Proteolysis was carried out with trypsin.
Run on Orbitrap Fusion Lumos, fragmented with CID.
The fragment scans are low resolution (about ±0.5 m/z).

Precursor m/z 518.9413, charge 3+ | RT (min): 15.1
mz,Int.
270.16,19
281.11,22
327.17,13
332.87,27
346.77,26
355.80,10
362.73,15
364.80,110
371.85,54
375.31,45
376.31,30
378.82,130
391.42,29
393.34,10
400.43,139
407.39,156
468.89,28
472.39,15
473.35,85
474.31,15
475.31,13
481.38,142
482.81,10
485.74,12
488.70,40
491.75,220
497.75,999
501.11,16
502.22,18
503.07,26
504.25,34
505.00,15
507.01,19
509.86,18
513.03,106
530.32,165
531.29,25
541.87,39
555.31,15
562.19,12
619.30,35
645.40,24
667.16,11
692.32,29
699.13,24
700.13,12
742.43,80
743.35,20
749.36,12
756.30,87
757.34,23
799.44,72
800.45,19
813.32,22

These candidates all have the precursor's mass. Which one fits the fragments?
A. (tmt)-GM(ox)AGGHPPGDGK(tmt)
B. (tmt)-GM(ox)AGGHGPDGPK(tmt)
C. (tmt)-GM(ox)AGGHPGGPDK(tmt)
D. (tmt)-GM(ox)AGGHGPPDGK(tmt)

B ((tmt)-GM(ox)AGGHGPDGPK(tmt)).

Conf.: 0.99
Ion assignments:
371.85: y5 2+
378.82: b6 2+
400.43: y6 2+
407.39: b7 2+
468.89: y7 2+
473.35: y2
474.31: y2 iso1
497.75: y8 2+
504.25: b9-H2O 2+
530.32: y3
531.29: y3 iso1
541.87: b10 2+
619.30: b5
645.40: y4
742.43: y5
743.35: y5 iso1
756.30: b6
757.34: b6 iso1
799.44: y6
800.45: y6 iso1
813.32: b7